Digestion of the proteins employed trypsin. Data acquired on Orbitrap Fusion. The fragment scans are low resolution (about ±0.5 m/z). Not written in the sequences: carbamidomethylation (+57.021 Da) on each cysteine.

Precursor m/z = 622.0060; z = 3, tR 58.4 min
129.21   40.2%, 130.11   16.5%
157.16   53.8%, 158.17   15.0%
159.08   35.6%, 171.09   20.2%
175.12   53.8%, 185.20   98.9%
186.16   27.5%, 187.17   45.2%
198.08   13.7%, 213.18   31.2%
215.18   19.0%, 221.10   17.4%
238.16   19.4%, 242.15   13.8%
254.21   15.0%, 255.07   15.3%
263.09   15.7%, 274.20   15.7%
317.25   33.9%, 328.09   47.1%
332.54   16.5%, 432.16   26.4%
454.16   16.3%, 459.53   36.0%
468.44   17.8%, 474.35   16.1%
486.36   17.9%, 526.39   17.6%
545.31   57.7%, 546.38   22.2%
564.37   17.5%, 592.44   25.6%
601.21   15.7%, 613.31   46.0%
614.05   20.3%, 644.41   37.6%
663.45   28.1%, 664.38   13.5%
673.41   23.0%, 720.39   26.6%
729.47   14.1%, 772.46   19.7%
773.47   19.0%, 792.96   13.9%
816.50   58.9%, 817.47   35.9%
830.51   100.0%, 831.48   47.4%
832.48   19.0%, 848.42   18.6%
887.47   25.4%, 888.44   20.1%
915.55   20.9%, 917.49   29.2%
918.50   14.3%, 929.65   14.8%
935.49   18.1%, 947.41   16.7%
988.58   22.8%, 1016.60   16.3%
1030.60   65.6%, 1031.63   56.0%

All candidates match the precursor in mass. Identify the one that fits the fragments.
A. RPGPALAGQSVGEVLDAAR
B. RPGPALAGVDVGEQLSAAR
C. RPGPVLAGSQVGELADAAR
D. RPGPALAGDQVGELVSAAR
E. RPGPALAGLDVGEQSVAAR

A fits best. Matches (b and y ions) = 19 for A, 11 for B, 5 for C, 9 for D and 12 for E.

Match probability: 0.99
Peak labels:
y8 830.51
y5 545.31
y1 175.12
y1-H2O 157.16
y8+i 831.48
a1 129.21
y6 644.41
b10-H2O²⁺ 459.53
y3 317.25
b10-H2O 917.49
b7 663.45
y4 432.16
b6 or y12-H2O²⁺ 592.44
y7 773.47
b9 848.42
b10 935.49
b10²⁺ 468.44
y10 1016.60
b2 254.21
y9 929.65
b10-H2O+i 918.50
b7+i 664.38